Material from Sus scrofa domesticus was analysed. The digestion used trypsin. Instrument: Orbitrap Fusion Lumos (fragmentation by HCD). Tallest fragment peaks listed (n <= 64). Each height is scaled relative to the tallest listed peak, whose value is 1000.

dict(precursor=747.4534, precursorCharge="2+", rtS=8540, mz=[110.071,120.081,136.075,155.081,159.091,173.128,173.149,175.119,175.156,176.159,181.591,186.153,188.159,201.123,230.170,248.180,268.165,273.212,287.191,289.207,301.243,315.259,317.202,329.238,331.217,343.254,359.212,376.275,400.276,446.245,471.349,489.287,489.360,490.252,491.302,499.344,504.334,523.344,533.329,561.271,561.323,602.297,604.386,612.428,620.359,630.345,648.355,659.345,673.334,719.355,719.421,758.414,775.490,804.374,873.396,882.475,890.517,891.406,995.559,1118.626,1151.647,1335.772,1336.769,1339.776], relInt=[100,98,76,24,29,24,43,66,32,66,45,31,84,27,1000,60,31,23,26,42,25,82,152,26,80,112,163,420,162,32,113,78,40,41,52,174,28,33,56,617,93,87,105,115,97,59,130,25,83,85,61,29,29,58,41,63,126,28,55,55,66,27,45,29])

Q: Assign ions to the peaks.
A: 230.170: intact tag; 376.275: y1; 499.344: b3; 400.276: b2; 890.517: b6; 612.428: b4; 471.349: a3; 343.254: b1; 604.386: y3; 315.259: a1; 136.075: immonium Y; 1151.647: y8; 882.475: y5; 995.559: y6; 1118.626: b8; 491.302: y2; 775.490: b5

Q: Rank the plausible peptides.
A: (tmt)-LGVLYDLDK(tmt) [99%]

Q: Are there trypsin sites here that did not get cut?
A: Zero.